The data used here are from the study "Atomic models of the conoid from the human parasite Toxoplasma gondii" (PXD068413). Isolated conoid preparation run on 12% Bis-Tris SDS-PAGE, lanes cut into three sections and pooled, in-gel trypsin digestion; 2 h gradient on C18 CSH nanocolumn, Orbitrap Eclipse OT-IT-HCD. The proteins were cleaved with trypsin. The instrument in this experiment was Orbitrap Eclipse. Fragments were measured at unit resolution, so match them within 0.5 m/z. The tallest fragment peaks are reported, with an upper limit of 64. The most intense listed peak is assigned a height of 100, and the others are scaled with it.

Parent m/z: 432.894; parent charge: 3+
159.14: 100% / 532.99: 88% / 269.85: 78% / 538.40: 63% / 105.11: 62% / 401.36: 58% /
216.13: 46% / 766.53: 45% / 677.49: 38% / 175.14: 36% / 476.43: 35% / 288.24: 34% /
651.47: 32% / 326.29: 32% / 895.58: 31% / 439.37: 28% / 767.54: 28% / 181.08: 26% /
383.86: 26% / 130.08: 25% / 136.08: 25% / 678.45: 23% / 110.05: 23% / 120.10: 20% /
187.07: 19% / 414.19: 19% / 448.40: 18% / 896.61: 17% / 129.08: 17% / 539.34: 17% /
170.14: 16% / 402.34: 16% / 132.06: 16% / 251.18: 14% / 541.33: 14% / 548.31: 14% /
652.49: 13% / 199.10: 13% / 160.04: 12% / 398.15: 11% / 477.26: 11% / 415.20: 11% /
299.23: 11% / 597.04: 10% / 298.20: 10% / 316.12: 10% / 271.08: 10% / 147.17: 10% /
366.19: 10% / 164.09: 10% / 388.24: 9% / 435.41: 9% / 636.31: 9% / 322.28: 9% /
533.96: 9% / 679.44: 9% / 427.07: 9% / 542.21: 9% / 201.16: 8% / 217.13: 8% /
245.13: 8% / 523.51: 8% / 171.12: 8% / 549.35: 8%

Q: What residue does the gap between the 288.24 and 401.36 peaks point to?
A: Between the peaks lies a gap of 113.12, matching leucine or isoleucine (L/I), for which the residue mass is 113.08.

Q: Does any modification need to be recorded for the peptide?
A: No modifications to list.

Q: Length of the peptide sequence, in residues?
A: 10 residues.

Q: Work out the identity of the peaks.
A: 175.14 [y1 +R], 288.24 [y2 +L], 401.36 [y3 +L], 201.16 [y3²⁺], 538.40 [y4 +H], 269.85 [y4²⁺], 651.47 [y5 +I], 326.29 [y5²⁺], 766.53 [y6 +D], 383.86 [y6²⁺], 895.58 [y7 +E], 448.40 [y7²⁺], 541.33 [y8²⁺ +W], 216.13 [b2 +SQ], 199.10 [b2-NH3], 427.07 [prec-H2O³⁺], 110.05 [imm. H], 159.14 [imm. W], 402.34 [y3 13C], 539.34 [y4 13C], 652.49 [y5 13C], 767.54 [y6 13C], 896.61 [y7 13C]

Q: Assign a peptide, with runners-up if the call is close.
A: SQWEDIHLLR
ID confidence: high

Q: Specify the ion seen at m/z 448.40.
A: mz=448.40; ion=y7²⁺; description=the last 7 residues (EDIHLLR), charge 2+

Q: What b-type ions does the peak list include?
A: b2.

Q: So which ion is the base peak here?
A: m/z 159.14 represents imm. W, namely the immonium ion of tryptophan.

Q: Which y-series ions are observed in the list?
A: y1, y2, y3, y4, y5, y6, y7 and y8.